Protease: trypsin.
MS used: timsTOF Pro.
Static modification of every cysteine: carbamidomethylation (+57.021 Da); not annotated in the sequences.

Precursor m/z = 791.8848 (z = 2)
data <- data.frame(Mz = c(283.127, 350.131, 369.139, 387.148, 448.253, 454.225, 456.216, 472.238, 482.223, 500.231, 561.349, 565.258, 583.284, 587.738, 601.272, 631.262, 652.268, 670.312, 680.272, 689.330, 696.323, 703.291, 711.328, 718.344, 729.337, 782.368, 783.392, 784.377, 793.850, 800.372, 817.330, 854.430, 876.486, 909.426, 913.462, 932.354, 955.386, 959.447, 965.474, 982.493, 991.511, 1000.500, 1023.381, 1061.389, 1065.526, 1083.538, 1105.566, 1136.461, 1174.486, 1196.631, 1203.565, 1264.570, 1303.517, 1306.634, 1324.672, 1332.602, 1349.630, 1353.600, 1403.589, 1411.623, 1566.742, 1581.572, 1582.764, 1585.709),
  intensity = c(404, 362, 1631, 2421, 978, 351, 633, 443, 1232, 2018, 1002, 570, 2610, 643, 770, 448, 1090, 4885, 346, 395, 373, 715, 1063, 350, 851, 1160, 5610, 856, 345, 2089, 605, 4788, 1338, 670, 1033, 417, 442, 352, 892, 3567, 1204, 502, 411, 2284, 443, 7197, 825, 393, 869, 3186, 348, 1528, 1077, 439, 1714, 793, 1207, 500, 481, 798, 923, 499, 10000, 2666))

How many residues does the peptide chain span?
It has 14 residues.

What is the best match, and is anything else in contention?
* EEQITQALSQVEAH - almost certain, 99%

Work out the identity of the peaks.
369.139 (b3-H2O), 387.148 (b3), 472.238 (a4), 482.223 (b4-H2O), 500.231 (b4), 583.284 (y5), 601.272 (b5), 670.312 (y6), 711.328 (b6-H2O), 718.344 (y13-H2O++), 729.337 (b6), 782.368 (b7-H2O), 783.392 (y7), 800.372 (b7), 854.430 (y8), 913.462 (b8), 965.474 (y9-NH3), 982.493 (y9), 1000.500 (b9), 1065.526 (y10-H2O), 1083.538 (y10), 1196.631 (y11), 1324.672 (y12), 1582.764 (prec)

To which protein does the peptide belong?
O-methyltransferase (PDIGIT_LOCUS7269, A0A9W4UE31), residues 11 to 24.